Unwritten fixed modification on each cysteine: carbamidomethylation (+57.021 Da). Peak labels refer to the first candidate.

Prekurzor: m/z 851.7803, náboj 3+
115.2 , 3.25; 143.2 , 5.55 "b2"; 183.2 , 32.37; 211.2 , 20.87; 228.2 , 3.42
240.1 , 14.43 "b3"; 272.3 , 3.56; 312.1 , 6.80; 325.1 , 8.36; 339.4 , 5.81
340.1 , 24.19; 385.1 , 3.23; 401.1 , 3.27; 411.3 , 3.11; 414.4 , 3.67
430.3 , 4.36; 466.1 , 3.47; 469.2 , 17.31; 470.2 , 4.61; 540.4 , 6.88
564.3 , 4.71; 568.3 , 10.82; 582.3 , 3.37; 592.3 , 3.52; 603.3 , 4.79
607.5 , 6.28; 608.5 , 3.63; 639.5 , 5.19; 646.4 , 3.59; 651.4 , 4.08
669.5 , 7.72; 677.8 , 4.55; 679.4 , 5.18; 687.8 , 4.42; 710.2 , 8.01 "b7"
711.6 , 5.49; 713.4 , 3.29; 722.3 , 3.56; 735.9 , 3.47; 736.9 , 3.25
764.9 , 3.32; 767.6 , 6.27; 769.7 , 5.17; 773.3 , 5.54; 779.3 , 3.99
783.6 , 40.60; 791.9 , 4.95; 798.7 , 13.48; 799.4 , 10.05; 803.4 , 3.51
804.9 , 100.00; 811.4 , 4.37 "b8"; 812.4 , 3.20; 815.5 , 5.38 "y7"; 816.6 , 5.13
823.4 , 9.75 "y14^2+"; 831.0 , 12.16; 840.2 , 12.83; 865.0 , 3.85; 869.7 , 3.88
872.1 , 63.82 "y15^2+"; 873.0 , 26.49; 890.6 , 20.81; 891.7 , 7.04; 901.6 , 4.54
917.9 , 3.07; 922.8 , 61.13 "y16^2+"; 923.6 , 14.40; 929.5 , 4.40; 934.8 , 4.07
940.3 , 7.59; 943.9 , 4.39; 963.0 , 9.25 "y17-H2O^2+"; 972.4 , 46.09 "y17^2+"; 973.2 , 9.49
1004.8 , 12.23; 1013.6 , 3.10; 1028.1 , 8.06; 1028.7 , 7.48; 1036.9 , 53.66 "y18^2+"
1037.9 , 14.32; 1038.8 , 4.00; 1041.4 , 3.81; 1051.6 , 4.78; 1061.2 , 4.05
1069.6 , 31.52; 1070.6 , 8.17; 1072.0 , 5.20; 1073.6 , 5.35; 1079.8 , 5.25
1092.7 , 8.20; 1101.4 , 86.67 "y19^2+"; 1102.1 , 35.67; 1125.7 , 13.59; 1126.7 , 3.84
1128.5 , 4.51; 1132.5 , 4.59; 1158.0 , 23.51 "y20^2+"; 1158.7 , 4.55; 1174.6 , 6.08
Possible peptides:
1) AAPIEEVTPGM[Oxidation]IDREIEAVELVR | 0.95
Monoisotopic mass: 2552.3156 Da
Backbone bonds with an ion: 9 of 22
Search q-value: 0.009
Protein: ATP synthase epsilon chain (atpC, A0A1S1P610)
Precursor neutral mass: 2552.319 Da

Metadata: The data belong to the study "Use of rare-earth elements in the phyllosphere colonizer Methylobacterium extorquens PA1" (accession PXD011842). This sample is of Methylorubrum extorquens PA1 origin. Sample conditions: strain: PA1; material: bacterial cells. Proteins were proteolysed with trypsin. The fragmentation method was HCD, and the measurements were made on Orbitrap Fusion. Fragment m/z values are accurate only to about 0.5.